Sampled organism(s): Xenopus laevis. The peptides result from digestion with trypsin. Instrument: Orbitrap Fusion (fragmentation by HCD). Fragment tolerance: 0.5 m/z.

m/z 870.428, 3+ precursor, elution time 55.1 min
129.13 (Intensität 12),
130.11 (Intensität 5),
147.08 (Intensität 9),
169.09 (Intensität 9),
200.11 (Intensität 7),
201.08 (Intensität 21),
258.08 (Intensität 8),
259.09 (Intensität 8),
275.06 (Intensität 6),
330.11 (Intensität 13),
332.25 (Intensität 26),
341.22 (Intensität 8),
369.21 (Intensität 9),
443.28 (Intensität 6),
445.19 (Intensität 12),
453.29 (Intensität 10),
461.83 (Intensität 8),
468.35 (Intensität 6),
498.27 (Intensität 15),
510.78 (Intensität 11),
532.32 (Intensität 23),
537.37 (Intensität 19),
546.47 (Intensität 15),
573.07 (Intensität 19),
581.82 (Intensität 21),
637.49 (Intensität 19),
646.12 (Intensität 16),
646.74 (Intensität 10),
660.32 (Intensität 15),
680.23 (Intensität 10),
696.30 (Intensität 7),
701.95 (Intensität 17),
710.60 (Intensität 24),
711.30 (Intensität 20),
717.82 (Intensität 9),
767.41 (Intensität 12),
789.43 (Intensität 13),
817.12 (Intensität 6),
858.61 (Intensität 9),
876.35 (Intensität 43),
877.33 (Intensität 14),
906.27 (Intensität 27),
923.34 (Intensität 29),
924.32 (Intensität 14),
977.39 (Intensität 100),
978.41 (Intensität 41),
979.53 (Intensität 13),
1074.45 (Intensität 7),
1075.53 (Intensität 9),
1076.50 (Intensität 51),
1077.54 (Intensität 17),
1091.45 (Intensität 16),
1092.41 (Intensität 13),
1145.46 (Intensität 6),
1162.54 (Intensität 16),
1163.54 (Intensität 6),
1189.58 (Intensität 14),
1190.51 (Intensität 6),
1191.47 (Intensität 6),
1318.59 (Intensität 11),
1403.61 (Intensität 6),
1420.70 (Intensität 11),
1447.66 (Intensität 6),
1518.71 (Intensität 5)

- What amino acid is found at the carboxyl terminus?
  That is lysine (K).

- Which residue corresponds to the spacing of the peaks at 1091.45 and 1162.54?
  The difference is 71.09, which corresponds to alanine (A), residue mass 71.04.

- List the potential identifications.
  QVDLHSDQPAAEELVTSEQSLGQK
Chance of being right: 0.99

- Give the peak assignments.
  y9	977.39
y10	1076.50
y8	876.35
y9 M+1	978.41
b8	923.34
b8-17	906.27
y3	332.25
b13^2+	710.60
y5	532.32
b11^2+	581.82
b12-18^2+	637.49
b13-18^2+	701.95
b11	1162.54
b12^2+	646.12
b10	1091.45
b10^2+	546.47
y6	660.32
y11	1189.58
b8 M+1	924.32
y8 M+1	877.33
b10 M+1	1092.41
y7	789.43
y1-18 or y2-18^2+	129.13
b14^2+	767.41
y4	445.19
b13	1420.70
b9^2+	510.78
y12	1318.59
b6	680.23
b16-18^2+	858.61
y1	147.08
y2-17	258.08
a2	200.11
b13-17	1403.61
y2	275.06
b15^2+	817.12
b11-17	1145.46
y13	1447.66
b11 M+1	1163.54
y22^2+	1191.47
y11 M+1	1190.51
y14	1518.71

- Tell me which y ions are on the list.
  y1, y2, y3, y4, y5, y6, y7, y8, y9, y10, y11, y12, y13, y14 and y22.

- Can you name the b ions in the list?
  b6, b8, b9, b10, b11, b12, b13, b14 and b15.